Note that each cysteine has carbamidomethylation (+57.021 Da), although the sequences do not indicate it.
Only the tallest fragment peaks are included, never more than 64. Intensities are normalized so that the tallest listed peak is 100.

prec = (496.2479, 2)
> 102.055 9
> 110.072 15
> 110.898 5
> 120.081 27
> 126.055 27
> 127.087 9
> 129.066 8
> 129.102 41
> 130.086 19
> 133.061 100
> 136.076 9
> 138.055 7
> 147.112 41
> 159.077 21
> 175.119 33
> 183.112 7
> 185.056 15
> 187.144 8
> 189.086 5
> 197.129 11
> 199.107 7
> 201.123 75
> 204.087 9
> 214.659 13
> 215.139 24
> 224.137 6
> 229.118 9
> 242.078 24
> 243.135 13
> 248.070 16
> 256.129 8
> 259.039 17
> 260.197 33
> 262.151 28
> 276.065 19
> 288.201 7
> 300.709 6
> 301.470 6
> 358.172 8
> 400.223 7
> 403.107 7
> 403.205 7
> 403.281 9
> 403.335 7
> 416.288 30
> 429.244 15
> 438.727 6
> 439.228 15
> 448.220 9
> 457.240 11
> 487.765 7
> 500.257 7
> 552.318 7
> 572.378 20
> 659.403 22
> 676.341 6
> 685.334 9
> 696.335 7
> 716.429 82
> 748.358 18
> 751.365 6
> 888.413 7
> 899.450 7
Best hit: DCGSGVGVIK (confidence 99%)
Modified residues: only the fixed ones
Monoisotopic mass: 990.4804 Da
Precursor mass error: +0.8 ppm
Intensity explained: 31%
Bonds covered: 7 of 9
Neutral mass: 990.481 Da
Residues the ladder does not order: G5-V6, G7-V8
Explained peaks:
y1-H2O	129.102
y1-NH3	130.086
y1	147.112
a2	248.070
y2	260.197
b2	276.065
y4	416.288
y9 2+	438.727
y6	572.378
y7	659.403
y8	716.429

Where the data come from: Material from Sus scrofa domesticus was analysed. The protein sample was treated with trypsin for digestion. Acquisition details: instrument Q Exactive HF, fragmentation HCD.